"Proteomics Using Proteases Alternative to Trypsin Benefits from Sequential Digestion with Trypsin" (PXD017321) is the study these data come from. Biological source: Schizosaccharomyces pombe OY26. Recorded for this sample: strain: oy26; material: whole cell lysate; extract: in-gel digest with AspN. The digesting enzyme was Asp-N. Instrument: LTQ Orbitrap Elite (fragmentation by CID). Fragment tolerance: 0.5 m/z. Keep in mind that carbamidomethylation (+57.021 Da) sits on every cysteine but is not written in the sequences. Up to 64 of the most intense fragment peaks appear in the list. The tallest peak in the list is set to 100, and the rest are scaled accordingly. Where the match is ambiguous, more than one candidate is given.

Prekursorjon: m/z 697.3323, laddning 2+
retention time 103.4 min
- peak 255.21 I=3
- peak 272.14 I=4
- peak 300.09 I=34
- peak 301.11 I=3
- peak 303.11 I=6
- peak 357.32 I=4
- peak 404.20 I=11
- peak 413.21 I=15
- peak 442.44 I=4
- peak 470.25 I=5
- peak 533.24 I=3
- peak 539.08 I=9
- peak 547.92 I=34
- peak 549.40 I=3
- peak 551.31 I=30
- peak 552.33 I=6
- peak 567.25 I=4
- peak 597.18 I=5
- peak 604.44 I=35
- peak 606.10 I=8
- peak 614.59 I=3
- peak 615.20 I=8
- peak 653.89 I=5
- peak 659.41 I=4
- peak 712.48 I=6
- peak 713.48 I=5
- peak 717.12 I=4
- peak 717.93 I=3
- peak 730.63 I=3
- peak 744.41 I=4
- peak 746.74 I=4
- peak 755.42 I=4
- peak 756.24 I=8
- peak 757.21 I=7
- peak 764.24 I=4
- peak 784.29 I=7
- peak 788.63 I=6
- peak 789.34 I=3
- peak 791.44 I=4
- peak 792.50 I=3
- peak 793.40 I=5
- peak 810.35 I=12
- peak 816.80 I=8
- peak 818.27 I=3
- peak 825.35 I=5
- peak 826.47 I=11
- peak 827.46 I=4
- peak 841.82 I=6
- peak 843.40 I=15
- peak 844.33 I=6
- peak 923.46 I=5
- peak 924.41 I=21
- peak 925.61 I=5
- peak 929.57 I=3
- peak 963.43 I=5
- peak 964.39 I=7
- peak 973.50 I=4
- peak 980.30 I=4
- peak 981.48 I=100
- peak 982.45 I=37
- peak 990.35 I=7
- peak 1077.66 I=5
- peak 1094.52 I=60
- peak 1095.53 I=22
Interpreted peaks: y8+ (981.48), y9+ (1094.52), y8+ M+1 (982.45), y10++ (604.44), b3+ (300.09), y9++ (547.92), y4+ (551.31), y9+ M+1 (1095.53), y7+ (924.41), b8+ (843.40), b4+ (413.21), y6+ (810.35), y3+ (404.20), b8-NH3+ (826.47), y8-NH3+ (964.39), y2+ (303.11), y4+ M+1 (552.33), b8+ M+1 (844.33), b7+ (712.48), b5+ (470.25), y7+ M+1 (925.61), y6-NH3+ (793.40), b8-H2O+ (825.35), y8-H2O+ (963.43), b8-NH3+ M+1 (827.46), b9-NH3+ (973.50), a3+ (272.14), b6-NH3+ (567.25), y4-H2O+ (533.24)
Interpretation: DAILGNQMFTHF 99%
Theoretical neutral mass: 1392.6496 Da; Error: +0.3 ppm; Protein's organism: Schizosaccharomyces pombe